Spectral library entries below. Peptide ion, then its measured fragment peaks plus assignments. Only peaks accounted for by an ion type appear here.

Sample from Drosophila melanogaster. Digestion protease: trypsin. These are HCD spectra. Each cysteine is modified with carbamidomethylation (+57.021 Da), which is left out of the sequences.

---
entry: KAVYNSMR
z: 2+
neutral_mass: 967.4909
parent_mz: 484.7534
mz_array: [104.054, 175.120, 507.235, 670.302, 769.369, 840.406]
intensity_array: [77, 37, 20, 78, 68, 100]
ann: ["Imm-M", "y1", "y4", "y5", "y6", "y7"]
Est. probability: 99%

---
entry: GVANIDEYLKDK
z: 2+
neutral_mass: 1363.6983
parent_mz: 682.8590
mz_array: [129.103, 136.076, 147.113, 157.098, 228.135, 262.141, 390.236, 666.385, 674.340, 795.428, 910.456, 1023.539, 1137.586, 1208.612]
intensity_array: [100, 18, 14, 53, 23, 21, 13, 14, 54, 15, 55, 20, 19, 22]
ann: ["a2", "Imm-Y", "y1", "b2", "b3", "y2", "y3", "y5", "precursor-NH3++", "y6", "y7", "y8", "y9", "y10"]
Est. probability: 99%